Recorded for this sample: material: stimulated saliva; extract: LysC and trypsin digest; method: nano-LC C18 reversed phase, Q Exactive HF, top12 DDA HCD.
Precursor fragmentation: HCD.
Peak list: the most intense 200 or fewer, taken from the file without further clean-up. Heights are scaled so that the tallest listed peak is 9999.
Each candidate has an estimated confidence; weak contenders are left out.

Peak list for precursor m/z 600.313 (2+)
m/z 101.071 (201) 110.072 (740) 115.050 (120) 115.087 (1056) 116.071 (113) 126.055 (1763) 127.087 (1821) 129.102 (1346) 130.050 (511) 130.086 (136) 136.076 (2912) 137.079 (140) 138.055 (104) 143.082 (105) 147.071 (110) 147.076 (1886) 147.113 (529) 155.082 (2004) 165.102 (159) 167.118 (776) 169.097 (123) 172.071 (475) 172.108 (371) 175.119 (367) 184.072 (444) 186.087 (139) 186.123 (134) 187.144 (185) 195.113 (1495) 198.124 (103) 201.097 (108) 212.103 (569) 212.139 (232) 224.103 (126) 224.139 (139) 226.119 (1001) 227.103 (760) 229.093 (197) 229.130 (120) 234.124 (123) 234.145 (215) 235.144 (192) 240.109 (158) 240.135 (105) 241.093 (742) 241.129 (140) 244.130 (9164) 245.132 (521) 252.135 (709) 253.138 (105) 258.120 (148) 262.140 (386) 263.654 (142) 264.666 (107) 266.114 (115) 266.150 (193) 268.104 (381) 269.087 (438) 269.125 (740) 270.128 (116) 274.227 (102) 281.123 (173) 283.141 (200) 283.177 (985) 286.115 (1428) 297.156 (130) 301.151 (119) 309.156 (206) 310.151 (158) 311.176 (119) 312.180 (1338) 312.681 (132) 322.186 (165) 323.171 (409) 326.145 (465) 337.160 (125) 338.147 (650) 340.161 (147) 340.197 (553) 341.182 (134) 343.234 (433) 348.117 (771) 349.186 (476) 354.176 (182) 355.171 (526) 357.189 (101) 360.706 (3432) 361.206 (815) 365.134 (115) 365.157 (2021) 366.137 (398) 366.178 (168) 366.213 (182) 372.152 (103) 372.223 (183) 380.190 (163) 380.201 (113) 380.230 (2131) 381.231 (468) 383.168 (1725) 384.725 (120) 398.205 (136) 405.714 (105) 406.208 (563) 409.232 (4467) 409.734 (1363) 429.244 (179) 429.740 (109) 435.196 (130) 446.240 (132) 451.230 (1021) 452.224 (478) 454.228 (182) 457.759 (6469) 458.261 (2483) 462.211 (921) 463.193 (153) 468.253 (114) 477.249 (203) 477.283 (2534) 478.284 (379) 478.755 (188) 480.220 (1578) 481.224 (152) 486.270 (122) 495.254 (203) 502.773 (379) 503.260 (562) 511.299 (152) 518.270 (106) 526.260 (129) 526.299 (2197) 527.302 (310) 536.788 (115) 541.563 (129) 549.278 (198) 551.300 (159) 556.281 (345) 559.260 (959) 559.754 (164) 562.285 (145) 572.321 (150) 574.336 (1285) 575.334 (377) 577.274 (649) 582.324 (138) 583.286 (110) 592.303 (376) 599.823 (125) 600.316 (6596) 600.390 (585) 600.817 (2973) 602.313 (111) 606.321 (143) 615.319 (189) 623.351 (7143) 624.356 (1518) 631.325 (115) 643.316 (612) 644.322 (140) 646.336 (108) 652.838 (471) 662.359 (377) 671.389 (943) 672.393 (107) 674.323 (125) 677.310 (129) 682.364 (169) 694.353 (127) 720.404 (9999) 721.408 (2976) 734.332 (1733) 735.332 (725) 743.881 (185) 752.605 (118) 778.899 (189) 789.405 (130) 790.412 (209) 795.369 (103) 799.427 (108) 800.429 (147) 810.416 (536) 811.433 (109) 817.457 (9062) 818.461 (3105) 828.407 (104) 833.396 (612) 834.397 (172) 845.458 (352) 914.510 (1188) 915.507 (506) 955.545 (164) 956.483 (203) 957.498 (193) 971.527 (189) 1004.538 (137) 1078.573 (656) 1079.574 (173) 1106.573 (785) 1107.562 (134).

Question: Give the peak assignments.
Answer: 147.11 y1, 372.22 y3, 429.24 y4, 526.30 y5, 623.35 y6, 312.18 y6²⁺, 720.40 y7, 360.71 y7²⁺, 817.46 y8, 409.23 y8²⁺, 914.51 y9, 457.76 y9²⁺, 286.12 b3, 383.17 b4, 480.22 b5, 577.27 b6, 674.32 b7, 828.41 b9, 129.10 y1-H2O, 130.09 y1-NH3, 606.32 y6-NH3, 800.43 y8-NH3, 268.10 b3-H2O, 269.09 b3-NH3, 365.16 b4-H2O, 366.14 b4-NH3, 462.21 b5-H2O, 463.19 b5-NH3, 559.26 b6-H2O, 258.12 a3, 355.17 a4, 452.22 a5, 549.28 a6, 646.34 a7, 600.32 prec²⁺, 127.09 int PG-CO, 155.08 int PG, 167.12 int PP-CO, 186.09 int GQ, 195.11 int PP, 198.12 int QP-CO, 226.12 int QP, 252.14 int PPG, 283.14 int GQP, 323.17 int QPP, 349.19 int PPPG, 380.19 int GQPP, 446.24 int PPPPG, 477.25 int PPPGQ, 486.27 int PPPPP, 101.07 Imm-Q, 253.14 int PPG+i, 312.68 y6²⁺+i, 361.21 y7²⁺+i, 409.73 y8²⁺+i, 458.26 y9²⁺+i, 481.22 b5+i, 527.30 y5+i, 600.82 prec²⁺+i, 624.36 y6+i, 721.41 y7+i, 818.46 y8+i, 915.51 y9+i

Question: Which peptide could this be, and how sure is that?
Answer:
1. (+43.01)-GGQPPPPPGQPK (near certain, 98%)

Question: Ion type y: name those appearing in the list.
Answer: y1, y3, y4, y5, y6, y7, y8 and y9.

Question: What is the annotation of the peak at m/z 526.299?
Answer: m/z 526.299 represents y5, namely the last 5 residues (PGQPK), charge 1+.

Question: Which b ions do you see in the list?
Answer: b3, b4, b5, b6, b7 and b9.